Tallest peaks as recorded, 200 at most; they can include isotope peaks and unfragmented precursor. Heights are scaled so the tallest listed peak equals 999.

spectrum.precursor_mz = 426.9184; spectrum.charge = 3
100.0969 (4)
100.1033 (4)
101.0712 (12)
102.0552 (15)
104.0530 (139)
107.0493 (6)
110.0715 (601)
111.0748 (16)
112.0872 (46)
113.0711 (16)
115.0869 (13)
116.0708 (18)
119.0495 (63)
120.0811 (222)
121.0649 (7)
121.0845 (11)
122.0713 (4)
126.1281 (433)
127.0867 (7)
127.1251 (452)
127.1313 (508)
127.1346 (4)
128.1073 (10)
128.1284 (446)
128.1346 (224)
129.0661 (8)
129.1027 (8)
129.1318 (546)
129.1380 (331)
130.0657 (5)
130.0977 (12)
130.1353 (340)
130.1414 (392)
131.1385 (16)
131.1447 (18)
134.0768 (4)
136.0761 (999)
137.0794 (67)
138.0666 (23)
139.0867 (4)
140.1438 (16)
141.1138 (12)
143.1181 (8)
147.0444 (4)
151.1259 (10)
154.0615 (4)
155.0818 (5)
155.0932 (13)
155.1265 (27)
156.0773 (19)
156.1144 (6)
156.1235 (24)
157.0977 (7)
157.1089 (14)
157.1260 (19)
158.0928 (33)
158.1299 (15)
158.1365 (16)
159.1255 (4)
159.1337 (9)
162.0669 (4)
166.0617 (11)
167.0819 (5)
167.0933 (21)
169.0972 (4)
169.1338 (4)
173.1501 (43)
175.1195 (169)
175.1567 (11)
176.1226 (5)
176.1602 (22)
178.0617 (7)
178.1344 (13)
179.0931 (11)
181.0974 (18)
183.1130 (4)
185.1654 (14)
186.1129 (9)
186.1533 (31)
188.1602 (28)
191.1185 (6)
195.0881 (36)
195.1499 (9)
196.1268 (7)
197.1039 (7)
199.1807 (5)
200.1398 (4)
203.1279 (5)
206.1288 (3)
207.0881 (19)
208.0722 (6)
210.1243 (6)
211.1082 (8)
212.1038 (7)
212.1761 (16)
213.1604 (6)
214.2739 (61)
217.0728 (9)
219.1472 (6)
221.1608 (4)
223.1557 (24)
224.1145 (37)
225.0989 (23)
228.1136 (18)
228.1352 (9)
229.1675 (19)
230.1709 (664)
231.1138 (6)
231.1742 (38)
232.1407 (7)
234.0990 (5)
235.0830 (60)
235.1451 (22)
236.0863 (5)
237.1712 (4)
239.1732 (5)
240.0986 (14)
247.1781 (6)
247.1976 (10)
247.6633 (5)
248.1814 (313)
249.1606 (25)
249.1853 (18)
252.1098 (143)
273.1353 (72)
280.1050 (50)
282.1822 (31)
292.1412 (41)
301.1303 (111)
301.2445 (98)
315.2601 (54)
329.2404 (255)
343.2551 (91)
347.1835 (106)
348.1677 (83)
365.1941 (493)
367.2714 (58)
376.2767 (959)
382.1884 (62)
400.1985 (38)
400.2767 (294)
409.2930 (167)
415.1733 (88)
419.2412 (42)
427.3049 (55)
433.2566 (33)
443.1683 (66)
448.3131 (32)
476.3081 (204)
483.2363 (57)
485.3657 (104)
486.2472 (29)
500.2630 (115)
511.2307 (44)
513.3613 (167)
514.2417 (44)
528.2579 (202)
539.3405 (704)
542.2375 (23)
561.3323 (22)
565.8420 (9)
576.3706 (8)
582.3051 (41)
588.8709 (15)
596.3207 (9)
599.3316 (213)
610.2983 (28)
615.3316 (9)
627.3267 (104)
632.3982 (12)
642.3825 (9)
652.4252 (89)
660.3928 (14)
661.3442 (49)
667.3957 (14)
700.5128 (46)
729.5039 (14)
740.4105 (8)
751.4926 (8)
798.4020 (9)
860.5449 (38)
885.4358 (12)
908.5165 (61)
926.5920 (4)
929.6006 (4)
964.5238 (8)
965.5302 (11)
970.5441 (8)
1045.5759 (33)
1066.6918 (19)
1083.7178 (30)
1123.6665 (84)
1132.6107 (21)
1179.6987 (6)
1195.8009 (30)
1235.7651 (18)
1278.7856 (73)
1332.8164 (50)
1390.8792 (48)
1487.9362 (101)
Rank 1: LNHYVLYK(+229.16)
Estimated confidence: very high
Modifications: a TMT 6/10/11-plex tag on K8
Chemical formula: C59[13C]4H96N13[15N]O14
Organism: Homo sapiens
Peaks accounted for:
110.0715	imm. H
111.0748	imm. H isotope
126.1281	reporter ion
127.1251	reporter ion
127.1313	reporter ion
127.1346	reporter ion
128.1284	reporter ion
128.1346	reporter ion
129.1318	reporter ion
129.1380	reporter ion
130.1353	reporter ion
130.1414	reporter ion
131.1385	reporter ion
131.1447	reporter ion
136.0761	imm. Y
137.0794	imm. Y isotope
185.1654	VL-CO internal
200.1398	a2
210.1243	b2-H2O
211.1082	b2-NH3
213.1604	VL internal
224.1145	NH-CO internal
228.1352	b2
230.1709	whole tag
231.1742	whole tag isotope
252.1098	NH internal
273.1353	HY-CO internal
301.1303	HY internal
347.1835	b3-H2O
348.1677	b3-NH3
365.1941	b3
376.2767	y1
400.1985	HYV internal
415.1733	NHY internal
500.2630	a4
511.2307	b4-NH3
514.2417	NHYV internal
528.2579	b4
539.3405	y2
599.3316	a5
610.2983	b5-NH3
627.3267	b5
652.4252	y3
740.4105	b6
751.4926	y4

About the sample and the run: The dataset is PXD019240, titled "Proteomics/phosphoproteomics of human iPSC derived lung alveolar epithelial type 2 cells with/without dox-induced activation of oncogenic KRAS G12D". The material is from Homo sapiens. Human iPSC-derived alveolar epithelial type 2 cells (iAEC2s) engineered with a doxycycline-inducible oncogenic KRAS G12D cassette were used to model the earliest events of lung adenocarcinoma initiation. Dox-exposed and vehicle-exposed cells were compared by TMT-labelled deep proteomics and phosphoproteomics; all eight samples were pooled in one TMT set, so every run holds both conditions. Conditions of this sample: strain: iPSC line with NKX2-1 GFP and SFTPC tdTomato reporters; material: iPSC-derived alveolar epithelial type 2 cells; genotype: doxycycline-inducible KRAS G12D in AAVS1; extract: whole proteome; tmt mix: doxycycline vs vehicle. Protein cleavage by trypsin. For these measurements the instrument was Q Exactive HF-X. Fragment m/z values are singly charged equivalents where a charge could be assigned, and as recorded otherwise.